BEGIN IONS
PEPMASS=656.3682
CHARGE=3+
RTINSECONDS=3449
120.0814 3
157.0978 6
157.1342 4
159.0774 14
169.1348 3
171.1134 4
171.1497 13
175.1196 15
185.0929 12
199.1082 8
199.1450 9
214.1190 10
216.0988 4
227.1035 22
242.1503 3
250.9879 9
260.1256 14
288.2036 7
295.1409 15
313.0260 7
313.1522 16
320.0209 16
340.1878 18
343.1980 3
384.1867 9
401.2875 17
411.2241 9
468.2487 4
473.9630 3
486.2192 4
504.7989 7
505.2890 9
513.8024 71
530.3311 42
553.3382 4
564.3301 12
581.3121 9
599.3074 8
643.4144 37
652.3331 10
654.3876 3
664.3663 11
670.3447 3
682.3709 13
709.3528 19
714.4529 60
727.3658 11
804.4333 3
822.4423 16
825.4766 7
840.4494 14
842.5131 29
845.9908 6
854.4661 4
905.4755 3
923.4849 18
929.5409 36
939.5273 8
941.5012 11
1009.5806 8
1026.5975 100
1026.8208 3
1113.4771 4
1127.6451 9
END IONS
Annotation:
175.1196  y1 +R
288.2036  y2 +I
401.2875  y3 +I
530.3311  y4 +E
643.4144  y5 +L
714.4529  y6 +A
842.5131  y7 +Q
929.5409  y8 +S
1026.5975  y9 +P
513.8024  y9^2+
1127.6451  y10 +T
564.3301  y10^2+
159.0774  b2 +TG
260.1256  b3 +T
486.2192  b5 +PE
599.3074  b6 +I
670.3447  b7 +A
727.3658  b8 +G
840.4494  b9 +L
941.5012  b10 +T
825.4766  y7-NH3
1009.5806  y9-NH3
504.7989  y9-H2O^2+
505.2890  y9-NH3^2+
652.3331  b7-H2O
709.3528  b8-H2O
822.4423  b9-H2O
923.4849  b10-H2O
157.0978  int PS-CO
171.1134  int GL
185.0929  int PS
199.1082  int TP
216.0988  int SQ
227.1035  int PE
242.1503  int IAG
295.1409  int PSQ-H2O
313.1522  int PSQ
340.1878  int PEI
343.1980  int AGLT
384.1867  int PSQA
411.2241  int PEIA
468.2487  int PEIAG
Candidates, best first:
  TGTPEIAGLTPSQALEIIR | 99%
Mods: none
Formula: C86H147N23O29
Precursor mass error: +4.7 ppm
Intensity explained: 83%
Bond coverage: 16 of 18
Protein match: Guanidino acid hydrolase, mitochondrial (AGMAT, Q9BSE5)
Neutral mass: 1966.083 Da
Order taken from the database: T1-G2, P4-E5

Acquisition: The sample analysed here came from Homo sapiens. Dissociation method: HCD.